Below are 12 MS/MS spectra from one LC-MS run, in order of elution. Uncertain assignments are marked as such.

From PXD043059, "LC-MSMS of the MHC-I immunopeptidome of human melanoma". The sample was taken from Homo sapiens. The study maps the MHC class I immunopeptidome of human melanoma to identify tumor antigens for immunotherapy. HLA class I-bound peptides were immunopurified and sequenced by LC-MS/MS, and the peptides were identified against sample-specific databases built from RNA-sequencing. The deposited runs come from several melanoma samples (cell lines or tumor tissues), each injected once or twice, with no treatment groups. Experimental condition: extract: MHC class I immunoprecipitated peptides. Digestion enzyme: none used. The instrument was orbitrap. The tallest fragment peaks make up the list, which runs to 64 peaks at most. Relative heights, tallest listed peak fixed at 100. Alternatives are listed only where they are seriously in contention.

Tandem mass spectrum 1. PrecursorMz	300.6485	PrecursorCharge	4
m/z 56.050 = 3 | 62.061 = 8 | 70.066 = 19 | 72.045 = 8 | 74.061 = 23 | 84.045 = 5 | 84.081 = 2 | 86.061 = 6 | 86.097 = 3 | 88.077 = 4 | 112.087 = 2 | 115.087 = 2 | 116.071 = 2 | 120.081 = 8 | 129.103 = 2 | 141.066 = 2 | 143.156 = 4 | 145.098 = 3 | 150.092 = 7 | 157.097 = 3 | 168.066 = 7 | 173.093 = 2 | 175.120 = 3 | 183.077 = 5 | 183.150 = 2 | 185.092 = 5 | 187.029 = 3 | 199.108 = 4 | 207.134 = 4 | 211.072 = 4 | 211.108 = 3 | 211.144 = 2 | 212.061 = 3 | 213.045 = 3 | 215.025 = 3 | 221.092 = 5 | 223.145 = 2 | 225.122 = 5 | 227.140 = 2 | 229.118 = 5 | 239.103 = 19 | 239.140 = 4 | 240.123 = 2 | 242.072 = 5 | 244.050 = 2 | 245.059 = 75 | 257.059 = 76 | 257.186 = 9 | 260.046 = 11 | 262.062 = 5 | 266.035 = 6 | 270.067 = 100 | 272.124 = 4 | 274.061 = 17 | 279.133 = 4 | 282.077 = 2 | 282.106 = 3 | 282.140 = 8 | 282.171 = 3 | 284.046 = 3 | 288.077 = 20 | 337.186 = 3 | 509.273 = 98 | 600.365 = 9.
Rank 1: none found
Measured neutral mass: 1198.565 Da

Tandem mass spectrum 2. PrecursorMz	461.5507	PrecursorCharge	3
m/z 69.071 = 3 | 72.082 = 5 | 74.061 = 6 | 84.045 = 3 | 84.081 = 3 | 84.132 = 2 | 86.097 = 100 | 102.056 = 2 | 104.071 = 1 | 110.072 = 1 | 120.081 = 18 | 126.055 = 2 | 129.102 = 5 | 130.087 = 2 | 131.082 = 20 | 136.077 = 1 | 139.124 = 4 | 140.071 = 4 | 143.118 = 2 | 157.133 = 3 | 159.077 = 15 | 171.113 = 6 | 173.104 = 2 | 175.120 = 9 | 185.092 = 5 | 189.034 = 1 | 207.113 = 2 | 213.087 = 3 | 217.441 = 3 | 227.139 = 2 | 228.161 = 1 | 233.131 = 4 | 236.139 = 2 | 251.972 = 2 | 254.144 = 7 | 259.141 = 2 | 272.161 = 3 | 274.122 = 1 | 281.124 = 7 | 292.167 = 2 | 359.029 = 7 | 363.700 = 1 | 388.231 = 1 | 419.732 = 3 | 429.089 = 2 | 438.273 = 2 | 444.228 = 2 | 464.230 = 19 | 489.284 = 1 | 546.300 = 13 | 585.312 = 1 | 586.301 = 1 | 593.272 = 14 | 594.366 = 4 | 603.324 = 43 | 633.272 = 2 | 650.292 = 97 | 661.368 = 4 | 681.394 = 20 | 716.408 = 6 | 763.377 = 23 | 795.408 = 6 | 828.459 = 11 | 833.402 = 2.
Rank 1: none found
Measured neutral mass: 1381.630 Da
Seems to contain ions of: SAIGEGMTR (2+), giving b2 159.08, y1 175.12, b3 272.16, y4 464.23, y5 593.27, y6 650.29, y7 763.38

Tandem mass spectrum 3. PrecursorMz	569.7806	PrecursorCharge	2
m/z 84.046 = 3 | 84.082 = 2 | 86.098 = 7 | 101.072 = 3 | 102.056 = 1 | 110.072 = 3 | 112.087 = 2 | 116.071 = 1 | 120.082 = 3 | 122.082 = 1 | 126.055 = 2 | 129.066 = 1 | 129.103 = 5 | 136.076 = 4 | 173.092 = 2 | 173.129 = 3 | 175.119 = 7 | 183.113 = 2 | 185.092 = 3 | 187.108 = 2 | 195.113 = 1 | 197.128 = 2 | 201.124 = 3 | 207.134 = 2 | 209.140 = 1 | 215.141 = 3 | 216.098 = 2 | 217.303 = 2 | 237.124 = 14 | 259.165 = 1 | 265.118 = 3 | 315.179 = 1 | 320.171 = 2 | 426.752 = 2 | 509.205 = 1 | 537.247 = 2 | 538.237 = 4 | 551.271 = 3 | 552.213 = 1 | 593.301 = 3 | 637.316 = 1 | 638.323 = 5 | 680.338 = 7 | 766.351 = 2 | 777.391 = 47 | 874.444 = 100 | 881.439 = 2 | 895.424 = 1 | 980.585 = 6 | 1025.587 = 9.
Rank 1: TYPPSGPTYR (85%)
Monoisotopic mass: 1137.5455 Da; Backbone bonds with an ion: 5 of 9; Species: Homo sapiens; Measured neutral mass: 1137.547 Da
Explained peaks:
| m/z | ion |
|---|---|
| 874.44 | y8 |
| 777.39 | y7 |
| 237.12 | a2 |
| 680.34 | y6 |
| 175.12 | y1 |
| 136.08 | imm Y |
| 185.09 | internal-PS |
| 593.30 | y5 |
| 265.12 | b2 |
| 320.17 | y2-H2O |
| 112.09 | imm R-NH3 |
| 195.11 | internal-PP |

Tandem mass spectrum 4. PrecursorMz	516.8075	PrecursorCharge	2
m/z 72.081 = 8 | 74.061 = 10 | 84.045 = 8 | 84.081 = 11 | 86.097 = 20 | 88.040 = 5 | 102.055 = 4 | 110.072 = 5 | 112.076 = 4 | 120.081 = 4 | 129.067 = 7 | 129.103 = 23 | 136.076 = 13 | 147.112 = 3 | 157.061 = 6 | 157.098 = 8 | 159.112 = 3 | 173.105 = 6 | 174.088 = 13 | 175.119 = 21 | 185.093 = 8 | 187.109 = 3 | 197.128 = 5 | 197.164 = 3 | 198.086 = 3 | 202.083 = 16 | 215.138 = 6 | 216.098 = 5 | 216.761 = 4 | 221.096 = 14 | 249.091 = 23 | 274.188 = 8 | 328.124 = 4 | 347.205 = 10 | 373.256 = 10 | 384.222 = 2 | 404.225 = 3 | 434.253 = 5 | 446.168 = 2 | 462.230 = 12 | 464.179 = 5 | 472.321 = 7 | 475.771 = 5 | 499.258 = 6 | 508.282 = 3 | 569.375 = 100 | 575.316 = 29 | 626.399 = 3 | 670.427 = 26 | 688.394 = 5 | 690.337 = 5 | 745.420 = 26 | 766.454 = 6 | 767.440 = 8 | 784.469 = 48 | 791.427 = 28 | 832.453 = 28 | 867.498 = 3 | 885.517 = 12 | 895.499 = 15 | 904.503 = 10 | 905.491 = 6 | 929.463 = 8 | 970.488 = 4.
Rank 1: none found
Measured neutral mass: 1031.600 Da
Seems to contain ions of: M(+15.99)TNTPVVVR (2+), giving y1 175.12, b2 249.09, y2 274.19, y3 373.26, b4 464.18, y4 472.32, y5 569.38, y6 670.43, y7 784.47, y8 885.52

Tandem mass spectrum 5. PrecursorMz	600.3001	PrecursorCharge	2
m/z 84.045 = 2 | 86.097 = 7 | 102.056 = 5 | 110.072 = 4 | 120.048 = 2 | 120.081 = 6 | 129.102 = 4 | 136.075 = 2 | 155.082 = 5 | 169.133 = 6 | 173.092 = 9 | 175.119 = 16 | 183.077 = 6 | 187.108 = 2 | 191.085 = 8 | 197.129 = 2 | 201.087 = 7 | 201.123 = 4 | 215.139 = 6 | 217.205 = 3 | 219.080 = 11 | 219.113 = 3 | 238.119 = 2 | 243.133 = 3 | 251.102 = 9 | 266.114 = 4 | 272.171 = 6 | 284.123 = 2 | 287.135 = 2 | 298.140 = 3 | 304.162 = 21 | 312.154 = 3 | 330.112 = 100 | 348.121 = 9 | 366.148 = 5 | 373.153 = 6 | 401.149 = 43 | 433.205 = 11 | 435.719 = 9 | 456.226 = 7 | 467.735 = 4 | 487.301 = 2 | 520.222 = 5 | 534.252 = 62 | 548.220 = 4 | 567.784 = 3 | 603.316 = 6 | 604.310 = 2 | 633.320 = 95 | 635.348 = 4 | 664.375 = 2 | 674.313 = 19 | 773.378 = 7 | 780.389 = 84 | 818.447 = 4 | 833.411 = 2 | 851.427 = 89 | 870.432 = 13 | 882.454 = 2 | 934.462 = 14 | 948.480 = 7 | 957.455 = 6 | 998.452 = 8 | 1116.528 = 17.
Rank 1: ELSPVGSEEPR (85%)
Monoisotopic mass: 1198.5830 Da; Backbone bonds with an ion: 6 of 10; Species: Homo sapiens; Measured neutral mass: 1198.586 Da
Explained peaks:
| m/z | ion |
|---|---|
| 674.31 | y6 |
| 175.12 | y1 |
| 870.43 | y8 |
| 435.72 | y8^2 |
| 86.10 | imm L/I |
| 773.38 | y7 |
| 215.14 | a2 |
| 957.46 | y9 |
| 272.17 | y2 |
| 102.06 | a1 |
| 243.13 | b2 |
| 312.15 | b3-H2O |
| 84.05 | imm E-H2O |
Looks chimeric with: EAM(+15.99)AFVTEER (2+), giving b2 201.09, y2 304.16, b3 348.12, y3 433.21, y4 534.25, y5 633.32, y6 780.39, y7 851.43

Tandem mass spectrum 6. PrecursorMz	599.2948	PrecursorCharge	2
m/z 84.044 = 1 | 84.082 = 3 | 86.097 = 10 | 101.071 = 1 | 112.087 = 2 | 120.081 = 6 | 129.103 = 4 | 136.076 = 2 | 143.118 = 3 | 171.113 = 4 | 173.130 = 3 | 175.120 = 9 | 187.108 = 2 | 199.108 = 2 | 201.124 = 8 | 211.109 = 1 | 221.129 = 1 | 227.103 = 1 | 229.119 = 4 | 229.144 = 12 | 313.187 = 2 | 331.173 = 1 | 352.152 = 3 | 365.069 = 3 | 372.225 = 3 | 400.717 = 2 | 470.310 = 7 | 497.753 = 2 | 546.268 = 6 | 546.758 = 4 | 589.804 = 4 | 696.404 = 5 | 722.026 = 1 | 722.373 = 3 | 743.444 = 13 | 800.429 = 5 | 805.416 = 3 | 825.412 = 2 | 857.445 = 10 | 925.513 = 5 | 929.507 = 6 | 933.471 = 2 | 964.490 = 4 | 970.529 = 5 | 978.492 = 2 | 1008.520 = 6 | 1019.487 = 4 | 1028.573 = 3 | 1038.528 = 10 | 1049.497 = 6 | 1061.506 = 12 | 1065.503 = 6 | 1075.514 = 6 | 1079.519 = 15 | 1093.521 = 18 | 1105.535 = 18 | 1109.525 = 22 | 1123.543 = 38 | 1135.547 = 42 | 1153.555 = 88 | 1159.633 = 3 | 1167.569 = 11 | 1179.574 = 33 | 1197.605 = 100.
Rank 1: no reliable match
Measured neutral mass: 1196.575 Da

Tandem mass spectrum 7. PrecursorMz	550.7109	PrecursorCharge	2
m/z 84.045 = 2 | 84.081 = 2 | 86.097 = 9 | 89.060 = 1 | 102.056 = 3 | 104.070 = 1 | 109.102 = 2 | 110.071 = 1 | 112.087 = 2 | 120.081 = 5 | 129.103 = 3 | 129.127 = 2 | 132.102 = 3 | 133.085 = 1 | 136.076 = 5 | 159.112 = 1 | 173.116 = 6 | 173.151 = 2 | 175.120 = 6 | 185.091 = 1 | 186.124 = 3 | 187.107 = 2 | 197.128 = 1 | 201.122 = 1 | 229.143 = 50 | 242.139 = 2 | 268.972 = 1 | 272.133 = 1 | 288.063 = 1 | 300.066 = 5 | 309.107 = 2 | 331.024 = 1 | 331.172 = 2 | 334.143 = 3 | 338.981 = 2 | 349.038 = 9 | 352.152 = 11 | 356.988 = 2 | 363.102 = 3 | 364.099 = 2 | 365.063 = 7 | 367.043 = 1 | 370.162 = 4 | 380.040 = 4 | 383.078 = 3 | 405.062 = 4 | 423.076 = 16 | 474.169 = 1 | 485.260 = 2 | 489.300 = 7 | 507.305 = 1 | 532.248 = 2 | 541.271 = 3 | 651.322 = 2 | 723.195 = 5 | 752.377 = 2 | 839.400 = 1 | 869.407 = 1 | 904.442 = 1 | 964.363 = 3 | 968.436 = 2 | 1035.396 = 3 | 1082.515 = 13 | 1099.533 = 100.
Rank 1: unassigned
Measured neutral mass: 1099.407 Da

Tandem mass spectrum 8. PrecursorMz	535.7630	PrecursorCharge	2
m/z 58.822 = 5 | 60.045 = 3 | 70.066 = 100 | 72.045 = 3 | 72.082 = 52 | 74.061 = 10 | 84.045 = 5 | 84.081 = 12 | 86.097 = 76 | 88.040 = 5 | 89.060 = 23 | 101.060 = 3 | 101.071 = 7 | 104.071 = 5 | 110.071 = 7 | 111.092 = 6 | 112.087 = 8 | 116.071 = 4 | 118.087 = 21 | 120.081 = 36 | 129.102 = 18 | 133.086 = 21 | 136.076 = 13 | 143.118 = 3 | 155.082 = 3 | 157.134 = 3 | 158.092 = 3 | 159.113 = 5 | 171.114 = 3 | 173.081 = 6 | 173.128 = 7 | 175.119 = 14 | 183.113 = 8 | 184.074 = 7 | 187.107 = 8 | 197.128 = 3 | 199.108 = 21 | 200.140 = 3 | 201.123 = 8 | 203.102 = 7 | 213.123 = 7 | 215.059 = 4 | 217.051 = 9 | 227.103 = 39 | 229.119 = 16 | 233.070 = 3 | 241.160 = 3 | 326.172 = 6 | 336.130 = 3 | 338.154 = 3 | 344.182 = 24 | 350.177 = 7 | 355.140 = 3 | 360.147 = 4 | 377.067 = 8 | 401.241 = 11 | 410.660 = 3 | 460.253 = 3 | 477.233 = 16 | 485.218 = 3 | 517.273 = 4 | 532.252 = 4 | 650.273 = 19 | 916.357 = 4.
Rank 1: unassigned
Measured neutral mass: 1069.511 Da

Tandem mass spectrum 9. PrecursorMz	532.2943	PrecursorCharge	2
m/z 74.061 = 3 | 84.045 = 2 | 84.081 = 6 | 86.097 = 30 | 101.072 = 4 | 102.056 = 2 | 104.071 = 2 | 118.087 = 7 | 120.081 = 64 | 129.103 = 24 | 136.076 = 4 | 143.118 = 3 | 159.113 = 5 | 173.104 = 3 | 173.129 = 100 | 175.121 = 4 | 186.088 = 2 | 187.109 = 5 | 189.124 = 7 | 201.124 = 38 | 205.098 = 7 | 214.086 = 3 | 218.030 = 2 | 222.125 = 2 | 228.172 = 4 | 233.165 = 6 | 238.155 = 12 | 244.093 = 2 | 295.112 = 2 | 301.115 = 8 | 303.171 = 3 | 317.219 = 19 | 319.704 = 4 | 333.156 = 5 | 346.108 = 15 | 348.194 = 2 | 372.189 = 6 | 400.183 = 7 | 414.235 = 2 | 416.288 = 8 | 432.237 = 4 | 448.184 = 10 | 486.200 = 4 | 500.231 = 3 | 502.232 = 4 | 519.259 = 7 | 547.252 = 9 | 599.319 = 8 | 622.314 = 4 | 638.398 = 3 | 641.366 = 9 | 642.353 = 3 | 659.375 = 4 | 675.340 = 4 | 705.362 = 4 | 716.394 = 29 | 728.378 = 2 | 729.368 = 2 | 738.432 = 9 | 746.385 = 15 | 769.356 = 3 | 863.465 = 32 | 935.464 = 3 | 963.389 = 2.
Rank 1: no confident match
Measured neutral mass: 1062.574 Da

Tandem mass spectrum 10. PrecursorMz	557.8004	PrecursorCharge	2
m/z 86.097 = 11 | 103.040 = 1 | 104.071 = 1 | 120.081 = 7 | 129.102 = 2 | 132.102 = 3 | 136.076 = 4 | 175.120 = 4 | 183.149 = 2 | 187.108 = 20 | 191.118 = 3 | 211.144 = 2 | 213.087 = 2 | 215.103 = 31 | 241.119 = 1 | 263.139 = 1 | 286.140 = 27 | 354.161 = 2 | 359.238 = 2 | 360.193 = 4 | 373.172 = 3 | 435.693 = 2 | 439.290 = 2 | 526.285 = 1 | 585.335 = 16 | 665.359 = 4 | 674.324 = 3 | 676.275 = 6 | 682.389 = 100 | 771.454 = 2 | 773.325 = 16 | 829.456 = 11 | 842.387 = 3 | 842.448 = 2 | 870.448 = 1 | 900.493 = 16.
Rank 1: DVAFSVNHLL (60%)
Measured neutral mass: 1113.586 Da
Explained peaks:
| m/z | ion |
|---|---|
| 682.39 | y6 |
| 215.10 | b2 |
| 286.14 | b3 |
| 187.11 | a2 |
| 900.49 | y8 |
| 86.10 | imm L/I |
| 829.46 | y7 |
| 120.08 | imm F |
| 665.36 | y6-NH3 |
| 132.10 | y1 |

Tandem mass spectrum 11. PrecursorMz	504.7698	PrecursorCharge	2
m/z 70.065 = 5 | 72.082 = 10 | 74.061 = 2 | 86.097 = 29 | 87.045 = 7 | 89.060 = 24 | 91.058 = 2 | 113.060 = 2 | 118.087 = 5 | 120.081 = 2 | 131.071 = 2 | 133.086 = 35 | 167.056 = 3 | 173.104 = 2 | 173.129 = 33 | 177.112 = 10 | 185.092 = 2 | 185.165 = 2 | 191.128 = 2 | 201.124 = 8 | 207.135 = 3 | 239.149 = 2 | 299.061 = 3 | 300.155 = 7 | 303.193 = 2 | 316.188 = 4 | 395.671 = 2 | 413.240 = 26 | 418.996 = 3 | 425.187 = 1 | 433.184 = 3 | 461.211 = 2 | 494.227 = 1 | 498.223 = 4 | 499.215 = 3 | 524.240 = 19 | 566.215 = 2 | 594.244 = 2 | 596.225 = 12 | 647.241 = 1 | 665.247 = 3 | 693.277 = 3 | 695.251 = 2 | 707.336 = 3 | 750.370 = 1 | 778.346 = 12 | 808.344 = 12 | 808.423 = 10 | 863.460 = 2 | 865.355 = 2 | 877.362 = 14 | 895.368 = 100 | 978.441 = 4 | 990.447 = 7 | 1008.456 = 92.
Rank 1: unknown
Measured neutral mass: 1007.525 Da

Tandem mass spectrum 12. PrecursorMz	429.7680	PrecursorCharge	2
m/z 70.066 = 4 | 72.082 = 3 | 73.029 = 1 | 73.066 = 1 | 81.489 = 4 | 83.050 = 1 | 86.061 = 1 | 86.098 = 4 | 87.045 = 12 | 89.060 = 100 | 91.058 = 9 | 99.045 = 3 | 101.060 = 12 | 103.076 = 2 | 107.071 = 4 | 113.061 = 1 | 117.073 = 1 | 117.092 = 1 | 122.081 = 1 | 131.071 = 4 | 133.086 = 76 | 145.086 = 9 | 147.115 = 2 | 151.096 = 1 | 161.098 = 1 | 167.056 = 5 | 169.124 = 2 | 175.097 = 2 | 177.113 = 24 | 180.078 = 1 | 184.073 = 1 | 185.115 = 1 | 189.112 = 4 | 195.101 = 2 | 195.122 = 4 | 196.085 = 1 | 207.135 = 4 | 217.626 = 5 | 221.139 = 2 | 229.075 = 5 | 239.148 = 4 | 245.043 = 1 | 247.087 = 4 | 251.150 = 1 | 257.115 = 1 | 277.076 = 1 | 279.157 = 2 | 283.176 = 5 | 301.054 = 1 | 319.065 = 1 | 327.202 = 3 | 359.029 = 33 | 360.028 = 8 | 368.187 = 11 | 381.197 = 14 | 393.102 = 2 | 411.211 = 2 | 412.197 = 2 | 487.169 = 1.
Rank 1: no confident match
Measured neutral mass: 857.521 Da